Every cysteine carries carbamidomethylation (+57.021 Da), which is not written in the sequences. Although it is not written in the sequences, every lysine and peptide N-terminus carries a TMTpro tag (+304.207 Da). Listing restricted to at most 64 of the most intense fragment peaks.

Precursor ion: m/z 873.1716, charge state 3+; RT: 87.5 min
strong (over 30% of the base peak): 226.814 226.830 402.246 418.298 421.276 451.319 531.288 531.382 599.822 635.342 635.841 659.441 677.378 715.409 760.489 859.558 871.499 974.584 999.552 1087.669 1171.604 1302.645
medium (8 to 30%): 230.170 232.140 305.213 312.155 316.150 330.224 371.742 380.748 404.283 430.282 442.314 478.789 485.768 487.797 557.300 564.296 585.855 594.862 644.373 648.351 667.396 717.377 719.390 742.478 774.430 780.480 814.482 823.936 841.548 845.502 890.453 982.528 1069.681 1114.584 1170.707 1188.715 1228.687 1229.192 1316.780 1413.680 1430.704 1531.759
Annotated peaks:
  451.319 y1
  648.351 b3
  890.453 b6
  1069.681 y4
  305.213 cleaved tag
  404.283 b1
  442.314 y2++
  719.390 b4
Best candidate: VEDAGNFLDALVADKK (90%)
Modifications: only the fixed ones
Formula: C99[13C]21H196N22[15N]6O35
Calculated mass: 2616.4945 Da
Precursor mass error: -0.6 ppm
Matched intensity: 9%
Residues whose order the peaks leave open: E2-D3, G5-N6, F7-V12, A13-D14

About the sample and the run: Sample source (organism): Bdellovibrio bacteriovorus HD100. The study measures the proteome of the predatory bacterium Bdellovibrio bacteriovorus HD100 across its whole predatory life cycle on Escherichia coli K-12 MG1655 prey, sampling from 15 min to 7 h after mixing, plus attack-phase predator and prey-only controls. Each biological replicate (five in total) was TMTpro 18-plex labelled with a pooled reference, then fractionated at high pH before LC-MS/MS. Digestion protease: trypsin. Spectra were acquired on Orbitrap Fusion Lumos.